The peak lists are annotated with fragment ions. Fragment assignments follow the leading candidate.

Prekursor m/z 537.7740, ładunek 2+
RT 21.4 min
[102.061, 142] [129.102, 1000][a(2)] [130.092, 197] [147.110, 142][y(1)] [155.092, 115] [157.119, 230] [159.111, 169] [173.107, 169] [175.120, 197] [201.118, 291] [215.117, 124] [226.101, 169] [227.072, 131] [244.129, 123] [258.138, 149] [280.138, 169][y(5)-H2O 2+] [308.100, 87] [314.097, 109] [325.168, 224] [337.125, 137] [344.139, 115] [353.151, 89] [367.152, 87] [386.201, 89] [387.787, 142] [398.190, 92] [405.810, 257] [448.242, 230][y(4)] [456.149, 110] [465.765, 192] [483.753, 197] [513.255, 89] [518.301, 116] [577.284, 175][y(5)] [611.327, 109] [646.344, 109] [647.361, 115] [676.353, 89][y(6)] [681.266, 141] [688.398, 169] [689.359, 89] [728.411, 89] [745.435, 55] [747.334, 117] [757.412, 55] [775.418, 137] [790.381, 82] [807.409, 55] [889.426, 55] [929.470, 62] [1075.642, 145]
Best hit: GVQNVEDSVK
Estimated probability: 99%
Mods: none; Error: -1.7 ppm; Bond coverage: 4 of 9; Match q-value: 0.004; Protein: L-lactate dehydrogenase (FMN-dependent) and related alpha-hydroxy acid dehydrogenases (Cgl2918, Q8NLM3); Residues: 262-271; Order taken from the database: G1-N4, D7-V9

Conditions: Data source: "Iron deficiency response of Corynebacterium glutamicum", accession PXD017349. Material from Corynebacterium glutamicum ATCC 13032 was analysed. Cells disrupted by bead beating; soluble proteins digested in solution with trypsin; ultrafiltered through a 10 kDa filter; nanoLC-MS/MS shotgun (DDA) and SWATH-MS on a TripleTOF 6600. Sample details: strain: ATCC 13032; genotype: wild type; material: cells; medium: glucose minimal medium; time: late exponential phase; treatment: regular iron; dose: 36 µM iron. enzyme=trypsin. Instrument: TripleTOF 6600.